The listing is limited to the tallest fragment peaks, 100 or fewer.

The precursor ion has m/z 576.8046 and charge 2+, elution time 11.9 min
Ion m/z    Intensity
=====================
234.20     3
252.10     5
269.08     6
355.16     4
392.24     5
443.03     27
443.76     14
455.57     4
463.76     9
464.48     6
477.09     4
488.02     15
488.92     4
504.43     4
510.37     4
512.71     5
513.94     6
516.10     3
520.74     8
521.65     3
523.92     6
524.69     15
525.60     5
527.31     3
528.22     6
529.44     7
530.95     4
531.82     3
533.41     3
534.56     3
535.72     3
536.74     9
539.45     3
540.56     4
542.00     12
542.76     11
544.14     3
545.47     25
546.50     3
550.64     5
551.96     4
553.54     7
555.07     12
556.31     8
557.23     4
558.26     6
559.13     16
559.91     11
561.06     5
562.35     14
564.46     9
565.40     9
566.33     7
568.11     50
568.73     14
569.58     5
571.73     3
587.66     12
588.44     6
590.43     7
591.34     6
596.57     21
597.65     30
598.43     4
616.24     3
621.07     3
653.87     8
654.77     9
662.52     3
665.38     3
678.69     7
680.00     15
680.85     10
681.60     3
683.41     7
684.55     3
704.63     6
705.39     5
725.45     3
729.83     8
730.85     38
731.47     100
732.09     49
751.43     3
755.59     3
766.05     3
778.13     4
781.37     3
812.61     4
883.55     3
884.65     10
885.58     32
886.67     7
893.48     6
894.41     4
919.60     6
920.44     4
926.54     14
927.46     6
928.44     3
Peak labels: 234.20: y2 | 463.76: y9^2+ | 568.11: parent-H2O^2+ | 665.38: y7-H2O | 919.60: b9 | 920.44: b9 M+1 | 926.54: y9 | 927.46: y9 M+1
Match: LLNESGPAHSK - 0.90
Mods: none | Elemental formula: C49H81N15O17 | Monoisotopic mass: 1151.5935 Da | Intensity explained: 10% | Bonds covered: 2 of 10 | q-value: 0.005 | Protein match: Double-stranded RNA-binding protein Staufen homolog 2 (Stau2, Q8CJ67) | Position in protein: 28-38 | Protein's organism: Mus musculus | Neutral mass: 1151.595 Da

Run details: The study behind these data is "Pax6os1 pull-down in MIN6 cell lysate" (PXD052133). Sample species: Mus musculus. The sample: strain: MIN6; material: cell lysate; treatment: RNA pull-down; bait: Pax6os1 (heavy) mixed with Slc16a1 3' UTR control (light). The sample was digested using trypsin. Tandem mass spectra were obtained on Orbitrap Fusion by means of CID fragmentation. Fragments were measured at unit resolution, so match them within 0.5 m/z.